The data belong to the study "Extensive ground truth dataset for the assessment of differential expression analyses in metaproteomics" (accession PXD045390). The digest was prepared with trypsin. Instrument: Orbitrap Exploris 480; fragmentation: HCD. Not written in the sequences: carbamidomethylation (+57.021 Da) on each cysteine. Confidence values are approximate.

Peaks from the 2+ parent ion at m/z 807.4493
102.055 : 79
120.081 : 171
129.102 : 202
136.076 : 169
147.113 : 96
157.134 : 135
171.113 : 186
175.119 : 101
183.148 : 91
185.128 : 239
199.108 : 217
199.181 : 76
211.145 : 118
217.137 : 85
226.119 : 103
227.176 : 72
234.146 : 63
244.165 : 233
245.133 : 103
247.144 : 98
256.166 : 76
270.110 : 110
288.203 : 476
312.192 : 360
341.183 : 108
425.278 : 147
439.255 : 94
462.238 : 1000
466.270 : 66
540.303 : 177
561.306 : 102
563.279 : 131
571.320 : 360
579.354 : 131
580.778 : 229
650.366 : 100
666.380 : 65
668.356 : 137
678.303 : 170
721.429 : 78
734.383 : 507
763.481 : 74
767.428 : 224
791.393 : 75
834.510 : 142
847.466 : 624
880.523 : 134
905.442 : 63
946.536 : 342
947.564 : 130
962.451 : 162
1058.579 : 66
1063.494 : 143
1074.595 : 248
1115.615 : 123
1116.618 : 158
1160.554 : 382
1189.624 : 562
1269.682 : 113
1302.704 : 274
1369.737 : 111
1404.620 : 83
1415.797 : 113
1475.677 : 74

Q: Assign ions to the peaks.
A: [(136.076, "imm Y"), (171.113, "a2"), (175.119, "y1"), (183.148, "PL-CO internal"), (199.108, "b2"), (199.181, "LL-CO internal"), (211.145, "PL internal"), (227.176, "LL internal"), (288.203, "y2"), (312.192, "b3"), (425.278, "b4"), (439.255, "PLLD internal"), (540.303, "b5"), (571.320, "y5"), (666.380, "PLLDQV internal"), (668.356, "b6"), (734.383, "y6"), (767.428, "b7"), (847.466, "y7"), (946.536, "y8"), (1074.595, "y9"), (1189.624, "y10"), (1302.704, "y11"), (1415.797, "y12")]

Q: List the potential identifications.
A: TPLLDQVIYPADLR
ID confidence: very high, 99%

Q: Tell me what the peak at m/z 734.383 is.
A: Ion y6 is the peak at m/z 734.383: the last 6 residues (YPADLR), charge 1+.